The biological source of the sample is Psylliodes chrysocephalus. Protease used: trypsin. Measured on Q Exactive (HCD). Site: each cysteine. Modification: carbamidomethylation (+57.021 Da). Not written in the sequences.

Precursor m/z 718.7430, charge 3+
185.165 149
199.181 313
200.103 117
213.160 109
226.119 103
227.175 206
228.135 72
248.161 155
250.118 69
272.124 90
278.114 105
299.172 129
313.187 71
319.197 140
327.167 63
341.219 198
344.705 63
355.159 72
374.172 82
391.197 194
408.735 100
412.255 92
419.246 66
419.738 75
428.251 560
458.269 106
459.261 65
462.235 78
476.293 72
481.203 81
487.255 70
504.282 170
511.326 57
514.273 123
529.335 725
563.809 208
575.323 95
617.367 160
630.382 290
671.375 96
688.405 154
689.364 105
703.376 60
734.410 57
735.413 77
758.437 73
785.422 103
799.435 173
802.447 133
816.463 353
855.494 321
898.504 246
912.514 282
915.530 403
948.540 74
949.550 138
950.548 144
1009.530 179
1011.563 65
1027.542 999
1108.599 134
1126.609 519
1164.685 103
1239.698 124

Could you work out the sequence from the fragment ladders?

The precursor is at m/z 718.7430, its charge is 3+, and its neutral mass is 2153.207 Da.

We read the y series from the C-terminus, starting from water plus a proton (19.018):
y2 248.161: +229.143 = a gap, perhaps K + T
y3 319.197: +71.036 = A
y5 529.335: +210.138 = a gap, perhaps L/I + P
y6 630.382: +101.047 = T
y7 758.437: +128.055 = Q
y8 855.494: +97.057 = P
y9 912.514: +57.020 = G
y10 1027.542: +115.028 = a gap consistent with D
y11 1126.609: +99.067 = V
y12 1239.698: +113.089 = L/I
Last y ion to whole peptide (MH+): 914.52 = a gap of unknown composition

From the N-terminus, the b series, with one proton (1.007) as its origin:
b2 227.175: +226.168 = a gap consistent with L/I + L/I
b3 341.219: +114.044 = N
b4 504.282: +163.063 = Y
b5 617.367: +113.085 = L/I
b6 688.405: +71.038 = A
b7 816.463: +128.058 = Q
b8 915.530: +99.067 = V

Result: (226.168 Da)NYLAQVLV(115.028 Da)GPQT(210.138 Da)A(229.143 Da), incomplete where a mass is shown. Read L as L or I.

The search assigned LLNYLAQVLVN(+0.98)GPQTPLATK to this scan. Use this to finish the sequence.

LL accounts for the 226.168 gap (calc. 226.168).
N(+0.98) accounts for the 115.028 gap (calc. 115.027).
PL accounts for the 210.138 gap (calc. 210.137).
TK accounts for the 229.143 gap (calc. 229.143).
Total: 2153.210 Da calculated, 2153.207 Da from the precursor.

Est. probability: 0.99
Labelled peaks: y2 (248.161), y3 (319.197), y5 (529.335), y6 (630.382), y7 (758.437), y8 (855.494), y8 2+ (428.251), y9 (912.514), y10 (1027.542), y10 2+ (514.273), y11 (1126.609), y11 2+ (563.809), y12 (1239.698), b2 (227.175), b3 (341.219), b4 (504.282), b5 (617.367), b6 (688.405), b7 (816.463), b8 (915.530), y5-H2O (511.326), y8-H2O 2+ (419.246), y8-NH3 2+ (419.738), y10-H2O (1009.530), y11-H2O (1108.599), b4-NH3 (487.255), b6-NH3 (671.375), b7-NH3 (799.435), b8-NH3 (898.504), a2 (199.181), VL-CO internal (185.165), AQ internal (200.103), VL internal (213.160), PQ internal (226.119), LN internal (228.135), NY-CO internal (250.118), VN(+0.98)G internal (272.124), NY internal (278.114), AQV internal (299.172), LAQ internal (313.187), PQT internal (327.167), LNY internal (391.197), LAQV internal (412.255), NYLA internal (462.235)